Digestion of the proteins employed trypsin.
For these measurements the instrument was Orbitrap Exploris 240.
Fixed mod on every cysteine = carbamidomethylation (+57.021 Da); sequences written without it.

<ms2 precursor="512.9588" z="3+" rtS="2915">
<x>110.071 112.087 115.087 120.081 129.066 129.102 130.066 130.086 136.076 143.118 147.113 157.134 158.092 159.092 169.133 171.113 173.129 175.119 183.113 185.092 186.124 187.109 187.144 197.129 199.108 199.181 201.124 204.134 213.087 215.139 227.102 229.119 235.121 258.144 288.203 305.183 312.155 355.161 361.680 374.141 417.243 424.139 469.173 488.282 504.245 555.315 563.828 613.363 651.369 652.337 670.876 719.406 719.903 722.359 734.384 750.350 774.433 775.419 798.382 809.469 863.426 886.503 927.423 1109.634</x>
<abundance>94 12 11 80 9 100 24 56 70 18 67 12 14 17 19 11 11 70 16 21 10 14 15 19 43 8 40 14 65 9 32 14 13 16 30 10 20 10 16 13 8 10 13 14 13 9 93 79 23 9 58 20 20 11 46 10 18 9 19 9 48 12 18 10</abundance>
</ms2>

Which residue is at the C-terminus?
It is arginine (R).

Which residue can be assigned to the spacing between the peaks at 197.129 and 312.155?
For a gap of 115.026, the match is aspartate (D), with residue mass 115.027.

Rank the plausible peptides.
{"VPDVPVRPNQLFR": 0.99}

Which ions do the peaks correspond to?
[(175.119, "y1"), (774.433, "y6"), (563.828, "y9²⁺"), (613.363, "y10²⁺"), (670.876, "y11²⁺"), (719.406, "y12²⁺"), (197.129, "b2"), (312.155, "b3"), (158.092, "y1-NH3"), (555.315, "y9-NH3²⁺"), (169.133, "a2"), (112.087, "Imm-R-NH3"), (120.081, "Imm-F"), (719.903, "y12²⁺ iso1")]

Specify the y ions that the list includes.
y1, y6, y9, y10, y11 and y12.

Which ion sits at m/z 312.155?
At m/z 312.155 the ion is b3, which denotes the first 3 residues (VPD), charge 1+.

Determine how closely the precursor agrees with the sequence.
Computed m/z 512.9597, giving -1.7 ppm error.